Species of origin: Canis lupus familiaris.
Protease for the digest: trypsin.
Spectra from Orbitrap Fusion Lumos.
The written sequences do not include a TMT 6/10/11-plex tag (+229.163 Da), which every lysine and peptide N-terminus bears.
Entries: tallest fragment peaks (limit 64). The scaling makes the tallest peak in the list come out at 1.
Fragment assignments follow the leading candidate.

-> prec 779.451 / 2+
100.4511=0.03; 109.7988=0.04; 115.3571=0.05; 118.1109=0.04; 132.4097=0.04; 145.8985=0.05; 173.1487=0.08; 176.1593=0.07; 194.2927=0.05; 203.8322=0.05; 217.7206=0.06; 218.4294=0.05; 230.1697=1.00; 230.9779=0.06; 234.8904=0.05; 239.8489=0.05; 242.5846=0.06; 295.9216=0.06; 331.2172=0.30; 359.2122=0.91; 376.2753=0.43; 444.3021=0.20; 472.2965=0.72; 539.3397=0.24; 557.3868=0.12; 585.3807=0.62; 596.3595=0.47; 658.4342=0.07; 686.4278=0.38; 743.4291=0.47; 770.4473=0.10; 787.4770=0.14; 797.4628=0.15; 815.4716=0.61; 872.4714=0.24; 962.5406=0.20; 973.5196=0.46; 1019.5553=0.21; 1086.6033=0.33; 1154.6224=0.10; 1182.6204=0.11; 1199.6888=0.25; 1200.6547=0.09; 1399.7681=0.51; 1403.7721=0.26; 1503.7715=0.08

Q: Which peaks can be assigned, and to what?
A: intact tag at 230.1697 | a1 at 331.2172 | b1 at 359.2122 | y1 at 376.2753 | a2 at 444.3021 | b2 at 472.2965 | y2 at 539.3397 | a3 at 557.3868 | b3 at 585.3807 | y3 at 596.3595 | a4 at 658.4342 | b4 at 686.4278 | y4 at 743.4291 | precursor-H2O²⁺ at 770.4473 | a5 at 787.4770 | b5-H2O at 797.4628 | b5 at 815.4716 | y5 at 872.4714 | b6 at 962.5406 | y6 at 973.5196 | b7 at 1019.5553 | y7 at 1086.6033 | a8 at 1154.6224 | b8 at 1182.6204 | y8 at 1199.6888

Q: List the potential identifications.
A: ELLTEFGYK, firm, 99%

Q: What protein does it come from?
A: Elongation factor Tu (TUFM, A0A8C0PZN9), residues 204 to 212.

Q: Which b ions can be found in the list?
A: b1, b2, b3, b4, b5, b6, b7 and b8.

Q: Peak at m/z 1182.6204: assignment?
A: For m/z 1182.6204, the assignment is b8: the first 8 residues (ELLTEFGY), charge 1+.